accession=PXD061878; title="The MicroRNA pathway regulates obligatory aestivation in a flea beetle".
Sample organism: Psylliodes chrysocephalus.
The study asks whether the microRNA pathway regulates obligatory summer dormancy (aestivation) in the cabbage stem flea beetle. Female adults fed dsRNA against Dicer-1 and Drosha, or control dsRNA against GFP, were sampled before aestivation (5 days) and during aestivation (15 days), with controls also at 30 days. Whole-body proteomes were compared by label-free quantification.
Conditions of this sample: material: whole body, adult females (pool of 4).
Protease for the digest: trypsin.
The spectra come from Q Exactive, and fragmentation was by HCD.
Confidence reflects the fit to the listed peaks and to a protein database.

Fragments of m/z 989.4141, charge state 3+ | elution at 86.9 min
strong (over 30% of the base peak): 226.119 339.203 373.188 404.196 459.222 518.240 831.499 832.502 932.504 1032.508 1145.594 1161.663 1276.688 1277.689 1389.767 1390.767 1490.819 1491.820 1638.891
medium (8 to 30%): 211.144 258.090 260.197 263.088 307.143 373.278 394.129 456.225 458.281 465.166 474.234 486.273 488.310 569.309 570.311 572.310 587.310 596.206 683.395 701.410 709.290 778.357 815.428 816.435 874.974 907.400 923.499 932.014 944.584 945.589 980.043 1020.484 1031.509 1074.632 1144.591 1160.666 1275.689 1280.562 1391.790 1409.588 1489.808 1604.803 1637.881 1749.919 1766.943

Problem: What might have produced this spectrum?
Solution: MMMAMIDQAC[+57.0215]SSTVEEMLEM[+15.9949]LNPC[+57.0215]K (99%)

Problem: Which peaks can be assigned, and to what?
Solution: b2 263.088 | y2 307.143 | b3 394.129 | y3 404.196 | b4 465.166 | y4 518.240 | b5 596.206 | b6 709.290 | y6 778.357 | y7 907.400 | y8 1020.484 | y10 1280.562
Probably co-isolated: LPQFTIDSEIPFVDILK, 2+, precursor 988.04. Ions: b2 211.144 | y2 260.197 | b3 339.203 | y3 373.278 | b4 486.273 | y4 488.310 | b7 815.428 | y7 831.499 | y8 944.584 | b9 1031.509 | b10 1144.591 | y11 1275.689 | y13 1489.808